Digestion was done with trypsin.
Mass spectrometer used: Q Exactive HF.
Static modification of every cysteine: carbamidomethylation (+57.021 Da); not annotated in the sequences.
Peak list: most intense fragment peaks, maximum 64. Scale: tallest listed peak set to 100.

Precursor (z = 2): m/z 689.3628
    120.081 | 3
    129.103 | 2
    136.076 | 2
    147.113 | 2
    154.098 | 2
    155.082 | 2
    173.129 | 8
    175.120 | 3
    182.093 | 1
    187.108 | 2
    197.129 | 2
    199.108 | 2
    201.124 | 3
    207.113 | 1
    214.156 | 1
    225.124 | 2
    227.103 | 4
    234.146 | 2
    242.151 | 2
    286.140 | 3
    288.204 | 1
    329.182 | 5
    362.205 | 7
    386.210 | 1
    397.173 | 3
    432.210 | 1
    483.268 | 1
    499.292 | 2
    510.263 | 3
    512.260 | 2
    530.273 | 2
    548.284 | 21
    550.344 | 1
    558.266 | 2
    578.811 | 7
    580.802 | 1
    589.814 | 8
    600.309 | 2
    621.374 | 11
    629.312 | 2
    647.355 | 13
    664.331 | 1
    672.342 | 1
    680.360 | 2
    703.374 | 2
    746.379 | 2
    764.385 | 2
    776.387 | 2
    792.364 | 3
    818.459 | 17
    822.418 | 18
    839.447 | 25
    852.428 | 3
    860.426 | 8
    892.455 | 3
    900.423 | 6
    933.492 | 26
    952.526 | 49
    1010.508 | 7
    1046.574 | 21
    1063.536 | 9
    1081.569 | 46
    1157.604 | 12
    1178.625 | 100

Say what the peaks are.
175.120 = y1 +R, 288.204 = y2 +L, 621.374 = y5 +AYV, 839.447 = y6 +W(diox), 952.526 = y7 +L, 1081.569 = y8 +E, 1178.625 = y9 +P, 589.814 = y9 2+, 822.418 = y6-NH3, 182.093 = b2-H2O, 680.360 = precursor-H2O 2+, 199.108 = internal-PE-CO, 227.103 = internal-PE, 792.364 = internal-PELW(diox)AY, 136.076 = imm(Y)

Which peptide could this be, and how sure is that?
{"QAPELW(diox)AYVLR": "90%"}

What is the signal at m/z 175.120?
The ion y1 accounts for m/z 175.120: the last residue (R), charge 1+.

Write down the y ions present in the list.
y1, y2, y5, y6, y7, y8 and y9.

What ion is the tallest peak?
m/z 1178.625, ion y9, the last 9 residues (PELWAYVLR), charge 1+.

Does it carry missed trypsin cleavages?
There are none.